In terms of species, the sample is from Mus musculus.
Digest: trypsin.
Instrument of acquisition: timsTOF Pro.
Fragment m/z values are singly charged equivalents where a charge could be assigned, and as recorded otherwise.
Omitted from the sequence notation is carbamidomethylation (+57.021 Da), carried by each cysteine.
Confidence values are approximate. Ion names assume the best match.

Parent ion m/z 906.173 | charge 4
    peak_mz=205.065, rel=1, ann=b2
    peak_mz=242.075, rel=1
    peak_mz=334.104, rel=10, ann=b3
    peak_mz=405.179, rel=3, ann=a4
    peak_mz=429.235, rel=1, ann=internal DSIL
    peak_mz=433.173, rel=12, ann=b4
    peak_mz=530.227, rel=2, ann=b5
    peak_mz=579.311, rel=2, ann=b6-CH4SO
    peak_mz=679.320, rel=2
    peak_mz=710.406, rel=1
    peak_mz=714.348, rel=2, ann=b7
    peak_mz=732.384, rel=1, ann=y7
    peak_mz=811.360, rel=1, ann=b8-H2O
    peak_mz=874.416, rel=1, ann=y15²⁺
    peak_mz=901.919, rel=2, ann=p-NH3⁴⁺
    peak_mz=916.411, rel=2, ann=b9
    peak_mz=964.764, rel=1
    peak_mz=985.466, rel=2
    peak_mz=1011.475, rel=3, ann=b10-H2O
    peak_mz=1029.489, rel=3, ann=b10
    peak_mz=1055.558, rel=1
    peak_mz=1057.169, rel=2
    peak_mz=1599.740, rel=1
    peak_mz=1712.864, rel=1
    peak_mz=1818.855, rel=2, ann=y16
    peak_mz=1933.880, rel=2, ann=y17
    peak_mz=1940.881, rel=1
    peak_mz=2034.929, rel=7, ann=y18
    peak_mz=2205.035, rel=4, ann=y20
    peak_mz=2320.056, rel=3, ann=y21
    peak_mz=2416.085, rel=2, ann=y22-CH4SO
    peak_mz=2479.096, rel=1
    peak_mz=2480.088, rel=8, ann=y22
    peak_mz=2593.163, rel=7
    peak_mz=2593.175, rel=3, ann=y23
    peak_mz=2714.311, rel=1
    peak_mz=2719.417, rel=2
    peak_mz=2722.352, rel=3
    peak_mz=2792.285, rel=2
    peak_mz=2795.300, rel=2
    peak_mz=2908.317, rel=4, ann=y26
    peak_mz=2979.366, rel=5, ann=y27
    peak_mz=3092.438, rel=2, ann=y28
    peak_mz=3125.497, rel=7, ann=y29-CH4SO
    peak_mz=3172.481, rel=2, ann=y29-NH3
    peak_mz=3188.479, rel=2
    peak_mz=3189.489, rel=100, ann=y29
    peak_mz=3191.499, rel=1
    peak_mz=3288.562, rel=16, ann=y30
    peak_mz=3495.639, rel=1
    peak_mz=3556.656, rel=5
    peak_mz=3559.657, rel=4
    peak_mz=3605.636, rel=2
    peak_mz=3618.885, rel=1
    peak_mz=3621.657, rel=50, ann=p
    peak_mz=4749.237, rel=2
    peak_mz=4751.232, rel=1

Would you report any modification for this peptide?
Yes, it is modified: oxidation on M1 and oxidation on M24.

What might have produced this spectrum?
M(ox)GEVPLADSILCDGLTDAFHNYHM(ox)GITAENVAK
Confidence in the match: 99%
Lower-ranked matches: none in contention

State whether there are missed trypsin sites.
No, none.